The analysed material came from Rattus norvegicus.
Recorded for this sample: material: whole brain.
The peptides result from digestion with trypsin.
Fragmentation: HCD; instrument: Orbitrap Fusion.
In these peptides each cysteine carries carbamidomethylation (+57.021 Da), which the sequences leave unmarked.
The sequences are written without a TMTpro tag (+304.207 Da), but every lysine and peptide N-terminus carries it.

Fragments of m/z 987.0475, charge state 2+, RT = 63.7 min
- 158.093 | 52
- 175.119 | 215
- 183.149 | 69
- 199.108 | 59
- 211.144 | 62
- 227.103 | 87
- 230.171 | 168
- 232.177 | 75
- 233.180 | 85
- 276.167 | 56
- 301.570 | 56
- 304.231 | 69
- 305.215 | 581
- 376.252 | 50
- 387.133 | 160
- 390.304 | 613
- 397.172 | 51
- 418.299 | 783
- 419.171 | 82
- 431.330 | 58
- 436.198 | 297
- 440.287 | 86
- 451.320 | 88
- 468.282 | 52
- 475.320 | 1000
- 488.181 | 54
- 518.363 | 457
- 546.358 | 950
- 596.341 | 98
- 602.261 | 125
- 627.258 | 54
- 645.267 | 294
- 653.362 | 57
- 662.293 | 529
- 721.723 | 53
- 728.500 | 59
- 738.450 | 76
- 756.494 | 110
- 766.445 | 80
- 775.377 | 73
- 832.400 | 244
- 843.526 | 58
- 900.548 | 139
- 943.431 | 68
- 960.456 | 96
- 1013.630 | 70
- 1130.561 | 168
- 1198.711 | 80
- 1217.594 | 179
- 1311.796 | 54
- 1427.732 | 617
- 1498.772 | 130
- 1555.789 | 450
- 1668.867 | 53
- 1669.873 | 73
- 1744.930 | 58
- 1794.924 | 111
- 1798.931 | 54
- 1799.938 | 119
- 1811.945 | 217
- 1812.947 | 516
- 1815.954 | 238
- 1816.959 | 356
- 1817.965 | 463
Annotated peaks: 158.093 (y1-NH3+), 175.119 (y1+), 183.149 (int. PL-CO), 199.108 (int. PE-CO), 211.144 (int. PL), 227.103 (int. PE), 276.167 (y2+), 305.215 (tag ion), 387.133 (int. PEC), 390.304 (a1+), 418.299 (b1+), 419.171 (y3-NH3+), 436.198 (y3+), 468.282 (int. PLSGL), 475.320 (b2+), 488.181 (int. PECT), 518.363 (a3+), 546.358 (b3+), 596.341 (int. PLSGLQ), 645.267 (y5-NH3+), 662.293 (y5+), 728.500 (a5+), 756.494 (b5+), 775.377 (y6+), 832.400 (y7+), 843.526 (b6+), 900.548 (b7+), 943.431 (y8-NH3+), 960.456 (y8+), 1013.630 (b8+), 1130.561 (y10+), 1198.711 (b10+), 1217.594 (y11+), 1311.796 (b11+), 1427.732 (y13+), 1498.772 (y14+), 1555.789 (y15+)
Candidate: LGAPLSGLQGLPECTR (0.99)
Modified residues: only the fixed ones | Molecular formula: C79[13C]7H146N22[15N]2O26S | Calculated mass: 1972.0736 Da | Error: +3.4 ppm | Intensity explained: 72% | Bonds covered: 13 of 15 | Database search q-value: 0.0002 | Measured neutral mass: 1972.080 Da